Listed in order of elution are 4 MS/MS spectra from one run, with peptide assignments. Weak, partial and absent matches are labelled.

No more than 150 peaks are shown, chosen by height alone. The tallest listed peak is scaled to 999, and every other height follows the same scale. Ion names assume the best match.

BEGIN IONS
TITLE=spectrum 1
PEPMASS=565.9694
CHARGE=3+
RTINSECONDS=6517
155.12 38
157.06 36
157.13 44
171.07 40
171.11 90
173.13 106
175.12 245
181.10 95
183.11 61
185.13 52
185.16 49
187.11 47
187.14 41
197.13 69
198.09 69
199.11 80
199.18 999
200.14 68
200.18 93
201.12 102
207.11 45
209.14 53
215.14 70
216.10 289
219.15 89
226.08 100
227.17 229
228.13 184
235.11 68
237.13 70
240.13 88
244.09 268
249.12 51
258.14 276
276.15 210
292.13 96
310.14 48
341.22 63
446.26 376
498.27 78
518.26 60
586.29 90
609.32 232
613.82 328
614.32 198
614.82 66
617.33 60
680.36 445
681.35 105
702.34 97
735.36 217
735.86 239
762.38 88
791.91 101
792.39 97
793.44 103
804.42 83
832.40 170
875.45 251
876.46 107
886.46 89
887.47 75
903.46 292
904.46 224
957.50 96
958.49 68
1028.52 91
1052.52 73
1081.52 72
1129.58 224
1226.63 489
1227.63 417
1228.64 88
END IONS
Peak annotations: nothing assigned
Candidates, best first: unassigned

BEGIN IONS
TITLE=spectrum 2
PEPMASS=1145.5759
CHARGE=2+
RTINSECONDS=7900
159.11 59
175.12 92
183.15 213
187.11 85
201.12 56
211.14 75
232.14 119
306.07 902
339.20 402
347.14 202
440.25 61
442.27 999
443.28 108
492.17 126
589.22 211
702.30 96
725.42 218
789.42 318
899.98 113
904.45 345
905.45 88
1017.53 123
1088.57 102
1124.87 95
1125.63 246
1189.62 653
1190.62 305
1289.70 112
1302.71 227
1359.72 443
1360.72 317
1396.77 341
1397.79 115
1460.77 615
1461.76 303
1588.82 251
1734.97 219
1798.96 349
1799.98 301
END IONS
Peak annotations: 175.12 (y(1) +R), 232.14 (y(2) +G), 442.27 (y(4) +PI), 1088.57 (y(10)), 1189.62 (y(11) +T), 1302.71 (y(12) +I), 1359.72 (y(13) +G), 1460.77 (y(14) +T), 1588.82 (y(15) +Q), 187.11 (b(2) +SV), 347.14 (b(3) +C[+57.0215]), 589.22 (b(5) +EP[+15.9949]), 702.30 (b(6) +L), 159.11 (a(2)), 183.15 (int. IP-CO), 201.12 (int. SI), 211.14 (int. IP), 443.28 (y(4) isotope), 1190.62 (y(11) isotope), 1360.72 (y(13) isotope), 1461.76 (y(14) isotope)
Candidates, best first:
  SVC[+57.0215]EP[+15.9949]LQTGITSIDSMIPIGR (confidence 98%)
Explained intensity: 55%

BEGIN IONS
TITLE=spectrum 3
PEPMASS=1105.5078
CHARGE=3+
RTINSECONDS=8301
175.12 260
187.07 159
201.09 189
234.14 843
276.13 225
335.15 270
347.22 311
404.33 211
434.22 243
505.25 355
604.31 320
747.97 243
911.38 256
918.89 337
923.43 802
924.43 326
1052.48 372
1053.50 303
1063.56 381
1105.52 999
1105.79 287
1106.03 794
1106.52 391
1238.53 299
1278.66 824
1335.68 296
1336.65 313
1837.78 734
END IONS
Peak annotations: 234.14 (y(2) +SK), 347.22 (y(3) +I), 1063.56 (y(11)), 1278.66 (y(14) +GGT), 1335.68 (y(15) +G), 201.09 (b(2) +EA)
Candidates, best first:
  EAENC[+57.0215]DAMQGFQVC[+57.0215]HSLGGGTGSGMGTLLISK selected as M+2 (confidence 55%)
  other (confidence 45%)

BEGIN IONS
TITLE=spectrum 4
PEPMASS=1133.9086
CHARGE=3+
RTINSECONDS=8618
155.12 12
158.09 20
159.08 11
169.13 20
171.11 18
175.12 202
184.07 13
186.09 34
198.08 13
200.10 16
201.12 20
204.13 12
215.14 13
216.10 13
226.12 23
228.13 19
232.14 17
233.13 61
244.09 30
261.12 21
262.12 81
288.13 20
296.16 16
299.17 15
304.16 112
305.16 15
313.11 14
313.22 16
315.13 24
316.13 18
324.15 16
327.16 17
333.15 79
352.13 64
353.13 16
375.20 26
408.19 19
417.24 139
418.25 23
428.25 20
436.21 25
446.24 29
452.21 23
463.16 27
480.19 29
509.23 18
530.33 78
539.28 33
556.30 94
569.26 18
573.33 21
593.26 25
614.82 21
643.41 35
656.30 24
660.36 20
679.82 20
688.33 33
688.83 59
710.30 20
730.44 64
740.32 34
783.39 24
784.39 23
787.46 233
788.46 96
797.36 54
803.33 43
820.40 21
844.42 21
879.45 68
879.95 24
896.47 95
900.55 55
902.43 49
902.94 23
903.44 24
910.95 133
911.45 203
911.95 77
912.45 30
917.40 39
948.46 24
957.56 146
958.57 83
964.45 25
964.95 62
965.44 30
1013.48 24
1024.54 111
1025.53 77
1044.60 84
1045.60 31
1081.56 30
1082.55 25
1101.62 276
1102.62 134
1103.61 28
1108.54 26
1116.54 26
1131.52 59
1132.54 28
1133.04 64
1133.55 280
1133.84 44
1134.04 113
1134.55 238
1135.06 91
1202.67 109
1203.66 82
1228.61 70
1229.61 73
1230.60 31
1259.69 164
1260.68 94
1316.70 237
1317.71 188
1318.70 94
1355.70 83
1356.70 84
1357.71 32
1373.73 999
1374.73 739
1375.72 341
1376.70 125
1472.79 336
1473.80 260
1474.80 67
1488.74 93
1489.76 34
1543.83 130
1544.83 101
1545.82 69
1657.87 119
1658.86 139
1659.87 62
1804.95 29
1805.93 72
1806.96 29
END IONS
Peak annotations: 175.12 (y(1) +R), 304.16 (y(2) +E), 417.24 (y(3) +L), 530.33 (y(4) +L), 643.41 (y(5) +L), 730.44 (y(6) +S), 787.46 (y(7) +G), 900.55 (y(8) +L), 957.56 (y(9) +G), 1044.60 (y(10) +S), 1101.62 (y(11) +G), 1202.67 (y(12) +T), 1259.69 (y(13) +G), 1316.70 (y(14) +G), 1373.73 (y(15) +G), 1472.79 (y(16) +V), 1543.83 (y(17) +A), 1657.87 (y(18) +N), 1804.95 (y(19) +F), 313.22 (b(3) +KLA), 428.25 (b(4) +D), 1013.48 (b(18)++), 158.09 (y(1)-NH3), 1355.70 (y(15)-H2O), 1356.70 (y(15)-NH3), 159.08 (int. GT), 171.11 (int. AV), 186.09 (int. QG), 198.08 (int. GGT-H2O), 201.12 (int. SL), 216.10 (int. GGT), 228.13 (int. NL), 262.12 (int. FN), 299.17 (int. LQG), 333.15 (int. QGF), 352.13 (int. GFM[+15.9949]), 446.24 (int. LQGF), 480.19 (int. QGFM[+15.9949]), 353.13 (int. GFM[+15.9949] isotope), 418.25 (y(3) isotope), 788.46 (y(7) isotope), 958.57 (y(9) isotope), 1045.60 (y(10) isotope), 1102.62 (y(11) isotope), 1317.71 (y(14) isotope), 1318.70 (y(14) 2nd isotope), 1357.71 (y(15)-NH3 isotope), 1374.73 (y(15) isotope), 1473.80 (y(16) isotope), 1474.80 (y(16) 2nd isotope), 1544.83 (y(17) isotope), 1545.82 (y(17) 2nd isotope)
Candidates, best first:
  KLADNC[+57.0215]SNLQGFM[+15.9949]VFNAVGGGTGSGLGSLLLER selected as M+1 (confidence 80%)
  KLADNC[+57.0215]SNLQGFM[+15.9949]VFN[+0.9840]AVGGGTGSGLGSLLLER (confidence 5%)
  other (confidence 15%)

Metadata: Proteins were digested with trypsin. Measurements were performed with Q Exactive as the instrument.